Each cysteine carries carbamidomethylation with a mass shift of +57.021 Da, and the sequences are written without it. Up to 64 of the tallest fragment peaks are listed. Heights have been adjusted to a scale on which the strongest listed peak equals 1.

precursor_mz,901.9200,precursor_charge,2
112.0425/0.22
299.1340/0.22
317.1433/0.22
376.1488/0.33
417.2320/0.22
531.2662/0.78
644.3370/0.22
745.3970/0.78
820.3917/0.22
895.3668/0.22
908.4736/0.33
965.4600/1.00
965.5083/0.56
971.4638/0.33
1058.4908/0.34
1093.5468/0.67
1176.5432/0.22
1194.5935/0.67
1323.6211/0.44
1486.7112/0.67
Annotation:
* 531.2662 = y5
* 644.3370 = y6 +I
* 745.3970 = y7 +T
* 908.4736 = y8 +Y
* 1093.5468 = y10 +QG
* 1194.5935 = y11 +T
* 1323.6211 = y12 +E
* 1486.7112 = y13 +Y
* 317.1433 = b3 +STQ
* 895.3668 = b8
* 299.1340 = b3-H2O
Candidate: STQYETQGYTINNAGR
Certainty: 99%
Alternative assignments: none found
Molecular formula: C75H115N23O29 | Monoisotopic mass: 1801.8231 Da | Error: +1.3 ppm | Bond coverage: 8 of 15 | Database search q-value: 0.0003 | Protein's organism: Escherichia coli | Precursor neutral mass: 1801.825 Da | Order not shown by the fragments: S1-Q3, Q7-G8, N12-R16

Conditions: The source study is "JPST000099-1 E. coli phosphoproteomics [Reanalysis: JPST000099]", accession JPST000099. The sample under study is from Escherichia coli. Sample details: extract: phosphopeptide enrichment. Protease: trypsin. Source instrument: TripleTOF 5600.